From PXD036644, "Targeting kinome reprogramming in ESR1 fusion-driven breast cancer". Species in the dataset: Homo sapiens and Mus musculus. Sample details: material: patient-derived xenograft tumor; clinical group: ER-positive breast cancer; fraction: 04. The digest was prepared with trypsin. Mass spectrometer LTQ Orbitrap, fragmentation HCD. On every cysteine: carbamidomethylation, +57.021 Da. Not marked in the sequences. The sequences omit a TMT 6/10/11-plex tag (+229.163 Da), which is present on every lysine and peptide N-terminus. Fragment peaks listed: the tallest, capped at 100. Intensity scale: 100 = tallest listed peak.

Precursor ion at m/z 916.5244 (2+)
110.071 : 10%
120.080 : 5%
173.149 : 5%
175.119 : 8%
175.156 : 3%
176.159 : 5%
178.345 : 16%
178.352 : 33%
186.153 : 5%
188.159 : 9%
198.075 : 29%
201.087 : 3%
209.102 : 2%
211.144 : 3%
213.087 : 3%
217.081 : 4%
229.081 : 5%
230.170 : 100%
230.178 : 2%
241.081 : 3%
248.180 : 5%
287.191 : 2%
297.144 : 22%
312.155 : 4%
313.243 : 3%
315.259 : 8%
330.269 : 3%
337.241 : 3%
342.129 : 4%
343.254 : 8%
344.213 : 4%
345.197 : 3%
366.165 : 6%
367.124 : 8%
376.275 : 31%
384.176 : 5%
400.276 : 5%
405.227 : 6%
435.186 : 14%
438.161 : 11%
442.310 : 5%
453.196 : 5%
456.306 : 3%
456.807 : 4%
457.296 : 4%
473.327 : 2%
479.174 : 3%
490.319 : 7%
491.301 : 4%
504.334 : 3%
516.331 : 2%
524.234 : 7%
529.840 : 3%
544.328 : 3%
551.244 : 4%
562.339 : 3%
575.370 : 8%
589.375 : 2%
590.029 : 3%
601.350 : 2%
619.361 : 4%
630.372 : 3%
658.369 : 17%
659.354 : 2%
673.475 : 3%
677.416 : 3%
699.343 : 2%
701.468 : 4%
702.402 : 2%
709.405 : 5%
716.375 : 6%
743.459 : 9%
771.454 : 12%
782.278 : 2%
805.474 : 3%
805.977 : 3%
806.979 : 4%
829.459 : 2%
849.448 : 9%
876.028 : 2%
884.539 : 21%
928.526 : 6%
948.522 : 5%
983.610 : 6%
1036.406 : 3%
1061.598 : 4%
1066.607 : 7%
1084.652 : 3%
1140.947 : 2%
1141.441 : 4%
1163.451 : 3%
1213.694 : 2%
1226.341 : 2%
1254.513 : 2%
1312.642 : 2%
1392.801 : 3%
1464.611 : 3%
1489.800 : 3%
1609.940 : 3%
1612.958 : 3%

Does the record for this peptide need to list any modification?
No, none.

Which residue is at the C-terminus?
Lysine [K].

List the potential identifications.
LGGSNILVTEENK
Estimated probability: 0.99

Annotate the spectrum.
intact tag = 230.17 | y1+ = 376.28 | b7+ = 884.54 | b5+ = 658.37 | b6+ = 771.45 | y5+ = 849.45 | a6+ = 743.46 | a1+ = 315.26 | b1+ = 343.25 | y2+ = 490.32 | b8+ = 983.61 | b2+ = 400.28 | y6+ = 948.52 | y3+ = 619.36 | y7+ = 1061.60 | b3+ = 457.30 | b4+ = 544.33 | a5+ = 630.37 | y12+ = 1489.80 | b9+ = 1084.65 | a4+ = 516.33 | y3-H2O+ = 601.35 | b10+ = 1213.69

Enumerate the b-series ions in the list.
b1, b2, b3, b4, b5, b6, b7, b8, b9 and b10.

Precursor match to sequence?
Error -6.2 ppm vs. calculated m/z 916.5301.

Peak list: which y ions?
y1, y2, y3, y5, y6, y7 and y12.